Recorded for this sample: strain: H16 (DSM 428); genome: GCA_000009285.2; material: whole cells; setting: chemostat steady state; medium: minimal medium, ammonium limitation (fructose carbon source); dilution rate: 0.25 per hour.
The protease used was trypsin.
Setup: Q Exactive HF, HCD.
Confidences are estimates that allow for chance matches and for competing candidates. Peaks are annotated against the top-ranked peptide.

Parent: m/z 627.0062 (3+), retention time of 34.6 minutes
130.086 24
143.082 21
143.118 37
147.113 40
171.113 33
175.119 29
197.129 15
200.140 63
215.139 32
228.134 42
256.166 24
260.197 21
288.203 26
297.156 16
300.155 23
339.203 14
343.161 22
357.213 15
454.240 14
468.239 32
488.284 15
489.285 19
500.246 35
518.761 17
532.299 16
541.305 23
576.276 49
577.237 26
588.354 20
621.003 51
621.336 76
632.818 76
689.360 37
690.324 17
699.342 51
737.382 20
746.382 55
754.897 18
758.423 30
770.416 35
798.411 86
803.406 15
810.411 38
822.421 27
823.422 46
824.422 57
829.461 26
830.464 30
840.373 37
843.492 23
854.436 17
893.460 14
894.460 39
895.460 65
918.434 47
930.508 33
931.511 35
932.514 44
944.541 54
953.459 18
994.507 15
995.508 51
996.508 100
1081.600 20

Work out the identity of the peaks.
y1 147.113; y2 260.197; y7 843.492; y8 944.541; y9 1081.600; y9++ 541.305; b4 500.246; b6 699.342; b7 798.411; b8++ 468.239; b9++ 518.761; b10++ 576.276; b11++ 632.818; b12++ 689.360; b13++ 746.382; b14++ 810.411; y1-NH3 130.086; y9-H2O++ 532.299; b13-H2O++ 737.382; a7 770.416; parent-H2O+++ 621.003; parent-NH3+++ 621.336; int. QV-CO 200.140; int. QV 228.134

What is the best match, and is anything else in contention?
- REVN(deam)AQVHTDLLNQLK	98%